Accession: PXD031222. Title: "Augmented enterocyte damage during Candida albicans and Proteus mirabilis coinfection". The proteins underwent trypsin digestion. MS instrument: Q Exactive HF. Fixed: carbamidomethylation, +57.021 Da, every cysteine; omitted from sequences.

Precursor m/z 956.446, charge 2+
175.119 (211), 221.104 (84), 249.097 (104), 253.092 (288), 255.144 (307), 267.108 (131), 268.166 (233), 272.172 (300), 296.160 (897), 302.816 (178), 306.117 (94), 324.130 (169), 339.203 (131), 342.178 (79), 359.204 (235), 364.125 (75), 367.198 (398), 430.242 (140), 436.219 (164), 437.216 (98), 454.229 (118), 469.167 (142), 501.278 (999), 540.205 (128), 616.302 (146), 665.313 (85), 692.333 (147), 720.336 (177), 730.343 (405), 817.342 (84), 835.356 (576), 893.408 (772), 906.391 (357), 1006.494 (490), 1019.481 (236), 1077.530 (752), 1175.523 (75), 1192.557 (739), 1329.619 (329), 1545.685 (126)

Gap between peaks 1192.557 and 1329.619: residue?
Between the peaks lies a gap of 137.062, matching histidine (H), for which the residue mass is 137.059.

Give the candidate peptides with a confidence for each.
[-17.0265]-QALASEHDALYNDAASPR (0.99)

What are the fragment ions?
175.119 -> y1, 249.097 -> int. EH-H2O, 253.092 -> int. HD, 255.144 -> y2-NH3, 267.108 -> int. EH, 268.166 -> a3, 272.172 -> y2, 296.160 -> b3, 324.130 -> int. HDA, 339.203 -> a4, 342.178 -> y3-NH3, 359.204 -> y3, 367.198 -> b4, 430.242 -> y4, 436.219 -> b5-H2O, 437.216 -> int. HDAL, 454.229 -> b5, 469.167 -> int. SEHD, 501.278 -> y5, 616.302 -> y6, 665.313 -> y12 2+, 692.333 -> a7, 720.336 -> b7, 730.343 -> y7, 817.342 -> b8-H2O, 835.356 -> b8, 893.408 -> y8, 906.391 -> b9, 1006.494 -> y9, 1019.481 -> b10, 1077.530 -> y10, 1175.523 -> y11-NH3, 1192.557 -> y11, 1329.619 -> y12, 1545.685 -> y14

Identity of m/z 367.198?
The peak at m/z 367.198 comes from b4, that is, the first 4 residues (QALA), charge 1+.

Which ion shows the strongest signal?
The signal at m/z 501.278 corresponds to y5, namely the last 5 residues (AASPR), charge 1+.